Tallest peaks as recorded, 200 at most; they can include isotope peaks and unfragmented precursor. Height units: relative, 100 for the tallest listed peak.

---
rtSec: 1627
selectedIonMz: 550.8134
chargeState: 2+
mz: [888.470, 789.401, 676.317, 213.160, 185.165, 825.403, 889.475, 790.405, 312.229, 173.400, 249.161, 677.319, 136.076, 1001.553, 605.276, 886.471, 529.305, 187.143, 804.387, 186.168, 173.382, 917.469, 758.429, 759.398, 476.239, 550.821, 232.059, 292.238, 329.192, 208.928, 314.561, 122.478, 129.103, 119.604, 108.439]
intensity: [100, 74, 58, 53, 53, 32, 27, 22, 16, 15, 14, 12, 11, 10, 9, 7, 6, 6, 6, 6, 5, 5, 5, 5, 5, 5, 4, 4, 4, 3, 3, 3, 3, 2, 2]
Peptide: VLVLAQ[Deamidated]EEAK, 99%
Mods: deamidation on Q6 | Formula: C49H85N11O17 | Calculated mass: 1099.6125 Da | Bond coverage: 6 of 9 | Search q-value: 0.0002 | Protein match: ATP-dependent Clp protease ATP-binding subunit ClpC1 (clpC1, A0A0D8FUM5) | Protein positions: 25-34 | Taxon: Ferrimicrobium acidiphilum | Order not shown by the fragments: E7-K10
Fragment assignments:
| m/z | ion |
|---|---|
| 129.103 | y1-H2O |
| 185.165 | a2 |
| 186.168 | a2 M+1 |
| 213.160 | b2 |
| 312.229 | b3 |
| 476.239 | y4 |
| 605.276 | y5 |
| 676.317 | y6 |
| 677.319 | y6 M+1 |
| 789.401 | y7 |
| 790.405 | y7 M+1 |
| 888.470 | y8 |
| 889.475 | y8 M+1 |
| 1001.553 | y9 |

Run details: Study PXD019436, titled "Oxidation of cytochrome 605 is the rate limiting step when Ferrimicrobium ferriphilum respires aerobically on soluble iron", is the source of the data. Organism(s): Ferrimicrobium acidiphilum DSM 19497. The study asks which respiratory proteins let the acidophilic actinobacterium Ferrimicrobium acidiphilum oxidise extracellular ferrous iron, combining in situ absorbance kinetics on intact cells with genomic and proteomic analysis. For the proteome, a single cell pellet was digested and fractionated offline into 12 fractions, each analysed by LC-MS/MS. The sample: run type: fraction series; strain: DSM 19497; material: cells; fraction: basic reverse phase fraction 06. Protease for the digest: trypsin. Precursors were fragmented using HCD; instrument: Orbitrap Fusion.